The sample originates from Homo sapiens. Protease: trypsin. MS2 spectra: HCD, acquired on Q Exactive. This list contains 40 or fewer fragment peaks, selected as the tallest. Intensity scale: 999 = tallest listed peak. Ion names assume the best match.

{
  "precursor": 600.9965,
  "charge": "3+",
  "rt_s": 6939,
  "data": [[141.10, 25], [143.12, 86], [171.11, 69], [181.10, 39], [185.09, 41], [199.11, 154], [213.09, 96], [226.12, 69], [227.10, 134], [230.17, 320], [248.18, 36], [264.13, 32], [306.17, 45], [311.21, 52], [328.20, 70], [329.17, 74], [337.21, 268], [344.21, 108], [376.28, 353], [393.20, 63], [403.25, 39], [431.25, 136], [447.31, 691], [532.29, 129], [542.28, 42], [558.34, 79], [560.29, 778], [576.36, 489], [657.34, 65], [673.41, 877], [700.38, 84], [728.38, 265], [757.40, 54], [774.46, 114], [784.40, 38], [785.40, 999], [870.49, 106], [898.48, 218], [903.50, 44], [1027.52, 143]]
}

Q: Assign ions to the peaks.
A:
376.28 → y1 +K[+229.1629]
447.31 → y2 +A
576.36 → y3 +E
673.41 → y4 +P
337.21 → y4 2+
774.46 → y5 +T
903.50 → y6 +E
344.21 → b1 +[+229.1629]-N
431.25 → b2 +S
560.29 → b3 +E
657.34 → b4 +P
728.38 → b5 +A
785.40 → b6 +G
898.48 → b7 +L
1027.52 → b8 +E
558.34 → y3-H2O
328.20 → y4-H2O 2+
542.28 → b3-H2O
403.25 → a2
532.29 → a3
700.38 → a5
757.40 → a6
870.49 → a7
143.12 → GL-CO internal
171.11 → GL internal
181.10 → TP-H2O internal
199.11 → TP internal
226.12 → PAG internal
227.10 → EP internal
230.17 → tag ion

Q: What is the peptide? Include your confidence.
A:
#1 [+229.1629]-NSEPAGLETPEAK[+229.1629] (very strong, 99%)

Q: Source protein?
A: Bifunctional glutamate/proline--tRNA ligase (EPRS1, P07814), residues 890 to 902.

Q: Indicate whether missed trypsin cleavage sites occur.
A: There are none.